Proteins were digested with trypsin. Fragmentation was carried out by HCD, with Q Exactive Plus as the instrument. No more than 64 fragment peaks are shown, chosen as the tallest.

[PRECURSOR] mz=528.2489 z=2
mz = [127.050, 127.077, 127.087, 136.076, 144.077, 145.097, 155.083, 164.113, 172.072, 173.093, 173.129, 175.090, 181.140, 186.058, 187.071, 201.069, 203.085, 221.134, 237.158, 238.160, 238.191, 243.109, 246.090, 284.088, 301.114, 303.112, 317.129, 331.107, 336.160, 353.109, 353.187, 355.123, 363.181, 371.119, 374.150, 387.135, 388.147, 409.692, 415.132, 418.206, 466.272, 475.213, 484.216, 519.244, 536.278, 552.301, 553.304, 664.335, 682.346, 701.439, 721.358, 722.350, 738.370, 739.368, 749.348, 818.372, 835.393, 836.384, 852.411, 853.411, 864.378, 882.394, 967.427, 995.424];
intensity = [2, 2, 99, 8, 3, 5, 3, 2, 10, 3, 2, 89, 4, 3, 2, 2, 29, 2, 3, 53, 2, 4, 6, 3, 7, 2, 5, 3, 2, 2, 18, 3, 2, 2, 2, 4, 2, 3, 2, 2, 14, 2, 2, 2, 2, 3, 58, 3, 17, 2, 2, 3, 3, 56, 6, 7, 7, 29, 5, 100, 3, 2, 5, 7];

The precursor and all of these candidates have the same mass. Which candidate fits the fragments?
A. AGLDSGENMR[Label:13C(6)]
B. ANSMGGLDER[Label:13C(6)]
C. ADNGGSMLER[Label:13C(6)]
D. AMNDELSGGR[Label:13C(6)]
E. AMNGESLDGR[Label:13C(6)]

AMNGESLDGR[Label:13C(6)], choice E. Matches (b and y ions) = 1 for A, 1 for B, 3 for C, 6 for D and 11 for E.

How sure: 0.99
Peaks accounted for: 144.077: NG-CO internal; 164.113: y1-NH3; 172.072: NG internal; 175.090: a2; 181.140: y1; 187.071: GE internal; 203.085: b2; 221.134: y2-NH3; 238.160: y2; 246.090: MN internal; 301.114: NGE internal; 303.112: MNG internal; 317.129: b3; 336.160: y3-NH3; 353.187: y3; 374.150: b4; 388.147: NGES internal; 418.206: y8-H2O 2+; 466.272: y4; 484.216: y9-NH3 2+; 519.244: parent-H2O 2+; 536.278: y5-NH3; 553.304: y5; 664.335: y6-H2O; 682.346: y6; 721.358: y7-H2O; 739.368: y7; 835.393: y8-H2O; 836.384: y8-NH3; 853.411: y8; 967.427: y9-NH3